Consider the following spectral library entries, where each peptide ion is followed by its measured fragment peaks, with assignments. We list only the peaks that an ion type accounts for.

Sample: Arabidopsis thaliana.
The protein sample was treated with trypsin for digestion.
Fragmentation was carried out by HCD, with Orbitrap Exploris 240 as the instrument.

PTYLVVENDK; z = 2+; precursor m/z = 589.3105
> 129.103 ... 177 <y1-H2O>
> 130.087 ... 52 <y1-NH3>
> 136.076 ... 409 <immonium Y>
> 147.113 ... 155 <y1>
> 171.113 ... 1000 <a2>
> 171.150 ... 30 <internal VV-CO>
> 181.098 ... 534 <b2-H2O>
> 185.166 ... 29 <internal LV-CO>
> 199.108 ... 712 <b2>
> 199.145 ... 43 <internal VV>
> 201.124 ... 35 <internal VE-CO>
> 213.161 ... 60 <internal LV>
> 229.120 ... 73 <internal VE>
> 237.124 ... 128 <internal TY-CO>
> 249.161 ... 112 <internal YL-CO>
> 262.141 ... 128 <y2>
> 265.119 ... 93 <internal TY>
> 277.156 ... 141 <internal YL>
> 343.162 ... 37 <internal VEN>
> 344.162 ... 332 <b3-H2O>
> 359.157 ... 58 <y3-NH3>
> 362.171 ... 356 <b3>
> 378.203 ... 70 <internal TYL>
> 447.259 ... 107 <a4>
> 458.188 ... 52 <internal VEND>
> 475.253 ... 181 <b4>
> 487.214 ... 114 <y4-H2O>
> 505.225 ... 349 <y4>
> 546.330 ... 42 <a5>
> 574.323 ... 78 <b5>
> 586.281 ... 21 <y5-H2O>
> 587.271 ... 49 <y5-NH3>
> 604.295 ... 520 <y5>
> 703.364 ... 622 <y6>
> 816.450 ... 496 <y7>
> 961.494 ... 24 <y8-H2O>
> 962.483 ... 29 <y8-NH3>
> 979.513 ... 646 <y8>
> 1062.558 ... 50 <y9-H2O>
> 1063.539 ... 33 <y9-NH3>
> 1080.560 ... 414 <y9>
P(correct): 99%

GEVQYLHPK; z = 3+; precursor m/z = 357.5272
> 110.072 ... 490 <immonium H>
> 129.103 ... 199 <y1-H2O>
> 130.087 ... 54 <y1-NH3>
> 136.076 ... 240 <immonium Y>
> 147.113 ... 138 <y1>
> 159.077 ... 1000 <a2>
> 187.072 ... 516 <b2>
> 223.155 ... 30 <internal LH-CO>
> 226.155 ... 123 <y2-H2O>
> 228.135 ... 284 <internal VQ>
> 235.120 ... 103 <internal HP>
> 244.167 ... 694 <y2>
> 247.660 ... 40 <y4^2>
> 251.152 ... 83 <internal LH>
> 329.191 ... 53 <y5^2>
> 363.215 ... 62 <y3-H2O>
> 381.226 ... 232 <y3>
> 384.709 ... 318 <y6-NH3^2>
> 414.216 ... 277 <internal YLH>
> 494.311 ... 120 <y4>
> 542.272 ... 33 <internal QYLH>
> 657.373 ... 375 <y5>
> 768.408 ... 134 <y6-NH3>
> 785.432 ... 104 <y6>
P(correct): 99%